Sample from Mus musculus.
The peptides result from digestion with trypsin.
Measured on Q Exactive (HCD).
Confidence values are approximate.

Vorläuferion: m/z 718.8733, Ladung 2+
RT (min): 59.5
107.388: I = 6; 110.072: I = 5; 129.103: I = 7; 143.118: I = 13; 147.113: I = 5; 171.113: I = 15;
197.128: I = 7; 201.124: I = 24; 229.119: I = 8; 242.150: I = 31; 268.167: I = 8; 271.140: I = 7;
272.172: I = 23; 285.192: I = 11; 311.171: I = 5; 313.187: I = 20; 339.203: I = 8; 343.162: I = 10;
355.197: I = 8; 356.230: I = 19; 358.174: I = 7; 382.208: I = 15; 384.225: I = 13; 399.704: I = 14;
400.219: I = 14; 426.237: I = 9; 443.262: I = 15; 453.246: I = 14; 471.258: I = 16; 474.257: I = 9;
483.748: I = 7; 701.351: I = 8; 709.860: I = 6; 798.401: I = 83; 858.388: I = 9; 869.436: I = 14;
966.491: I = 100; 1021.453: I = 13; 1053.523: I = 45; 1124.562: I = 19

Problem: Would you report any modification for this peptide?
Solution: No, none to report.

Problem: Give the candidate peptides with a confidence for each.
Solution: GLAAASPAPPEAQEK (99%)

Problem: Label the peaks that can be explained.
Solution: y1-H2O+ (129.103) | a2+ (143.118) | y1+ (147.113) | b2+ (171.113) | b3+ (242.150) | a4+ (285.192) | b4+ (313.187) | a5+ (356.230) | b5+ (384.225) | y7++ (399.704) | a6+ (443.262) | b6-H2O+ (453.246) | b6+ (471.258) | y9++ (483.748) | y6+ (701.351) | y7+ (798.401) | y8+ (869.436) | y9+ (966.491) | y10+ (1053.523) | y11+ (1124.562)

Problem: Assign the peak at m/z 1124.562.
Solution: The ion y11+ accounts for m/z 1124.562: the last 11 residues (ASPAPPEAQEK), charge 1+.

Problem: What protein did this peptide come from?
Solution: Cytochrome c oxidase copper chaperone (Cox17, P56394), residues 3 to 17.